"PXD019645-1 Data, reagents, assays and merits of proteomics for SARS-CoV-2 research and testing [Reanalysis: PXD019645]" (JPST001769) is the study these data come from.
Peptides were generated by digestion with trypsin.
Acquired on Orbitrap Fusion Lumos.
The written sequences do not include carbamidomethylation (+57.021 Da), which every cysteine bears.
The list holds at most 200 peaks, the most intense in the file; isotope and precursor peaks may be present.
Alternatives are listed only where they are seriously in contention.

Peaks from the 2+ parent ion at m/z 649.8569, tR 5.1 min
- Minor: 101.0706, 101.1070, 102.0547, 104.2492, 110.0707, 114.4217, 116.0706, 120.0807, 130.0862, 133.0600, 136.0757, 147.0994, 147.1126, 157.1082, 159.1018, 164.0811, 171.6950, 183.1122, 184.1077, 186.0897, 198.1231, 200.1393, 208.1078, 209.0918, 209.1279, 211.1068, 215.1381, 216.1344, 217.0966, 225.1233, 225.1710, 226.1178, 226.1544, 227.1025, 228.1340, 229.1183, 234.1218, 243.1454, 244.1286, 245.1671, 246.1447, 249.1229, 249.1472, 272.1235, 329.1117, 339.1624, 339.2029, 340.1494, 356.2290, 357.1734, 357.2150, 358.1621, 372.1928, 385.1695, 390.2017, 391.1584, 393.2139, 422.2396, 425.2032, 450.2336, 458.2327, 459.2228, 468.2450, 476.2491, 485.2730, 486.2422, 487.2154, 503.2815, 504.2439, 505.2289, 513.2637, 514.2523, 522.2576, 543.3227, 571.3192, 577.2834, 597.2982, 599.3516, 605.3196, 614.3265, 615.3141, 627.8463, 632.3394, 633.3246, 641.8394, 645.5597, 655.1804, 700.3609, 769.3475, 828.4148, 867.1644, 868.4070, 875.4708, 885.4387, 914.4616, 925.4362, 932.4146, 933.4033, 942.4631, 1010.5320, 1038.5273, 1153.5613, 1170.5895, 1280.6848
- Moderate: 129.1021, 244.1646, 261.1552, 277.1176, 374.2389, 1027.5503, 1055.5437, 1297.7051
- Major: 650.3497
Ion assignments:
147.1126,y1 +K
244.1646,y2 +P
599.3516,y6
458.2327,b4
571.3192,b5 +L
700.3609,b6 +E
828.4148,b7 +Q
885.4387,b8 +G
942.4631,b9 +G
1055.5437,b10 +L
129.1021,y1-H2O
130.0862,y1-NH3
226.1544,y2-H2O
868.4070,b8-NH3
925.4362,b9-NH3
1038.5273,b10-NH3
543.3227,a5
914.4616,a9
1027.5503,a10
101.0706,Imm-Q
101.1070,Imm-K
102.0547,Imm-E
245.1671,y2 M+1
Match: RTEALEQGGLPK
Probability: 0.90
Modifications: none; Elemental formula: C55H95N17O19; Bonds covered: 8 of 11; Observed mass: 1297.699 Da; Stretches of unproven order: R1-A4